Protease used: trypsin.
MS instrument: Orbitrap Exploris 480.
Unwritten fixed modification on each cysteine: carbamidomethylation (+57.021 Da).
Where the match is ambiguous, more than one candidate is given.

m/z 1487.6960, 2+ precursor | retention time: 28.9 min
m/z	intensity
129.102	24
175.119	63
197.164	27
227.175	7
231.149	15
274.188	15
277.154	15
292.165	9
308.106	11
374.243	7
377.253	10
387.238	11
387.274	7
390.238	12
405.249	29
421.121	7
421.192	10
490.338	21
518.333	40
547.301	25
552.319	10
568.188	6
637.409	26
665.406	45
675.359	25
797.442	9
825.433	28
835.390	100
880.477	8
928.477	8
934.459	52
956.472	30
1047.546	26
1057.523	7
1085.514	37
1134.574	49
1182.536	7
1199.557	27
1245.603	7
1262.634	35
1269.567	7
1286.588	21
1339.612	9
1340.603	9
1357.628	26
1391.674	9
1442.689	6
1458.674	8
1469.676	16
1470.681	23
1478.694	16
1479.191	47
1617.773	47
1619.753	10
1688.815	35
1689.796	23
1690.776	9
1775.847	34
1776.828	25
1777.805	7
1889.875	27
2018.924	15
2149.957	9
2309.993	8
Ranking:
1. KYLLFCMENSAEPEQSLVCQCLVR	0.85
2. KYLLFCMENSAPEEQSLVCQCLVR	0.15
Two adjacent residues could be the other way round.
Mods: only the fixed ones
Elemental formula: C127H204N34O40S4
Precursor mass error: -2.8 ppm
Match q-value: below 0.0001
Annotated peaks under the best match: {"y1": 175.119, "internal LL": 227.175, "y2": 274.188, "internal YL": 277.154, "b2": 292.165, "internal FC": 308.106, "internal LLF": 374.243, "a3": 377.253, "b3-18": 387.238, "y3": 387.274, "internal YLL": 390.238, "b3": 405.249, "internal CME": 421.121, "internal LFC": 421.192, "a4": 490.338, "b4": 518.333, "y4": 547.301, "internal FCME": 568.188, "a5": 637.409, "b5": 665.406, "y5": 675.359, "a6": 797.442, "b6": 825.433, "y6": 835.390, "a7": 928.477, "y7": 934.459, "b7": 956.472, "y8": 1047.546, "a8": 1057.523, "b8": 1085.514, "y9": 1134.574, "b9-17": 1182.536, "b9": 1199.557, "y10-17": 1245.603, "y10": 1262.634, "b10-17": 1269.567, "b10": 1286.588, "b11-18": 1339.612, "b11-17": 1340.603, "b11": 1357.628, "y11": 1391.674, "parent-18^2": 1478.694, "parent-17^2": 1479.191, "y13": 1617.773, "y14": 1688.815, "y15": 1775.847, "y16": 1889.875, "y17": 2018.924, "y18": 2149.957, "y19": 2309.993}